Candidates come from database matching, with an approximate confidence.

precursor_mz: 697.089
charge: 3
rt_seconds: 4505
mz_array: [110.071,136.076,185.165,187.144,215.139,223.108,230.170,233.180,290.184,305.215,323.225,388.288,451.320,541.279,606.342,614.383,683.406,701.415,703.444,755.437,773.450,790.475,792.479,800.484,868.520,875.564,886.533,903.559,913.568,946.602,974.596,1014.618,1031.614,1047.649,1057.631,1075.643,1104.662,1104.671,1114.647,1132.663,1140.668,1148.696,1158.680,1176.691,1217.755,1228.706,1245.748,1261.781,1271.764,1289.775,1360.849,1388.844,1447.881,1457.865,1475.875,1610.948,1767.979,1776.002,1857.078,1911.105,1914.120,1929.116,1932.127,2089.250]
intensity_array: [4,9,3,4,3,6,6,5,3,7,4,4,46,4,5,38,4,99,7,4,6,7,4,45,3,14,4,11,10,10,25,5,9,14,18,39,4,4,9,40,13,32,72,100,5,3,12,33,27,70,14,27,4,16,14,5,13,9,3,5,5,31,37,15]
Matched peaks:
mz,ion
451.320,y1+
614.383,y2+
701.415,y3+
800.484,y4+
913.568,y5+
1014.618,y6+
703.444,b3+
790.475,b4+
903.559,b5+
974.596,b6+
1075.643,b7+
1176.691,b8+
1289.775,b9+
1388.844,b10+
1475.875,b11+
683.406,y3-H2O+
773.450,b4-NH3+
886.533,b5-NH3+
1057.631,b7-H2O+
1158.680,b8-H2O+
1271.764,b9-H2O+
1457.865,b11-H2O+
875.564,a5+
946.602,a6+
1047.649,a7+
1148.696,a8+
1261.781,a9+
1360.849,a10+
1447.881,a11+
2089.250,precursor+
187.144,internal-TL-CO
215.139,internal-TL
136.076,imm Y
305.215,intact tag
Assignment: [TMTpro]-RLESIATTLVSYK[TMTpro], confident
Mods: a TMTpro tag on the N-terminus and a TMTpro tag on K13 | Formula: C82[13C]14H163N19[15N]4O27 | Calculated monoisotopic mass: 2088.2440 Da | Bond coverage: 10 of 12 | Protein: Ankyrin repeat and FYVE domain containing 1 (Ankfy1, A0A8I5Y6Q8) | Protein positions: 277-289 | Taxon: Rattus norvegicus | Observed mass: 2088.245 Da

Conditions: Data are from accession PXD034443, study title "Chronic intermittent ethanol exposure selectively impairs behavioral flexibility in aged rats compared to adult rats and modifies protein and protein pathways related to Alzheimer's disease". Organism of origin: Rattus norvegicus. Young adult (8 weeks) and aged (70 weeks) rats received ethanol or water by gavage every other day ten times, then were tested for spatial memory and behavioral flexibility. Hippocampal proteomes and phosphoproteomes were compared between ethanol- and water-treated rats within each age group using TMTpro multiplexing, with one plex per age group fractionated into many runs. Conditions of this sample: material: hippocampus; time: aged (70 weeks old at start); tmt mix: ethanol gavage and water gavage rats; fraction: 18. The digest was prepared with trypsin. Instrument used: Q Exactive HF.